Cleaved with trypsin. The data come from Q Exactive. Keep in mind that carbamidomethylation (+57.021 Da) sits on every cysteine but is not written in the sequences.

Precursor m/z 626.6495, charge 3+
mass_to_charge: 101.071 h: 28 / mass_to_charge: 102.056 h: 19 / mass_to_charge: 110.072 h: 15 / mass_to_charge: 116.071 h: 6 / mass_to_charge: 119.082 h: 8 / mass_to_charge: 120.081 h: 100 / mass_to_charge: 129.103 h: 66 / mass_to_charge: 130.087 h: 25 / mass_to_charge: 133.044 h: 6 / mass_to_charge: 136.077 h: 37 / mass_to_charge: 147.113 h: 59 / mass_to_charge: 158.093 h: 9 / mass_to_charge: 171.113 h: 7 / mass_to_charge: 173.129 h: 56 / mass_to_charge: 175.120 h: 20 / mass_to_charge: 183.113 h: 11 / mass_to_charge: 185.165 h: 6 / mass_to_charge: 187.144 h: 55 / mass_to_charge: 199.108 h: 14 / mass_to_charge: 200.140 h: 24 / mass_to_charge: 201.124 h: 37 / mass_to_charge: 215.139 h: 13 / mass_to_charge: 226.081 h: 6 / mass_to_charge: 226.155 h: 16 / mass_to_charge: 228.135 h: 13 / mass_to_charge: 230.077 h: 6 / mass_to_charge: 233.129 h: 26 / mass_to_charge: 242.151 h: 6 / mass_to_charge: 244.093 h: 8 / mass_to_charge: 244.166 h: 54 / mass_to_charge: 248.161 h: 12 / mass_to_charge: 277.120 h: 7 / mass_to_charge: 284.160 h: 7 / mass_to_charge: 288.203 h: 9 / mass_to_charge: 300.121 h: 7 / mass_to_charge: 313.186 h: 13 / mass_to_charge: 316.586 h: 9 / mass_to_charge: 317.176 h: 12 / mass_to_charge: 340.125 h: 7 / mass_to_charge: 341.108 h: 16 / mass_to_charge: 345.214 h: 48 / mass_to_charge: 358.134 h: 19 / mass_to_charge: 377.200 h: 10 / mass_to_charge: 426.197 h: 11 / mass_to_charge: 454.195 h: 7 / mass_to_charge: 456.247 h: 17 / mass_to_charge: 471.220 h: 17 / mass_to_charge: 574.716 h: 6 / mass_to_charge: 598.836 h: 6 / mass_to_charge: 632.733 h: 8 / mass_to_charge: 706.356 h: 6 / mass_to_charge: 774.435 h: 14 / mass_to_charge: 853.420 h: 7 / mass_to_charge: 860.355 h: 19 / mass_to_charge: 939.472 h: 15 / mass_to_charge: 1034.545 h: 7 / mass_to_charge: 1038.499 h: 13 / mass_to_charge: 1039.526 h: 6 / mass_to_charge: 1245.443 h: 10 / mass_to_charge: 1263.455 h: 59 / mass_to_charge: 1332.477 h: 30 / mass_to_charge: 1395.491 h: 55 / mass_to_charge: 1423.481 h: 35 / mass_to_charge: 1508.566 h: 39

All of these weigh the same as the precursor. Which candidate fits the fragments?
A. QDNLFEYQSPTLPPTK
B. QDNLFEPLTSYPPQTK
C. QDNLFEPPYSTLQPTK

Option C, QDNLFEPPYSTLQPTK. Matched fragment ions of the b and y series: 6 for A, 6 for B and 8 for C.

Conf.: 99%
Annotation: a1 = 101.071, immonium E = 102.056, y2-NH3²⁺ = 116.071, immonium F = 120.081, y1-H2O = 129.103, y1-NH3 = 130.087, immonium Y = 136.077, y1 = 147.113, b2-H2O = 226.081, y4-H2O²⁺ = 228.135, b2 = 244.093, y2 = 248.161, b3-H2O = 340.125, b3-NH3 = 341.108, y3 = 345.214, b3 = 358.134, b4-NH3 = 454.195, y4-NH3 = 456.247, b4 = 471.220, y7 = 774.435, p²⁺ = 939.472, y9 = 1034.545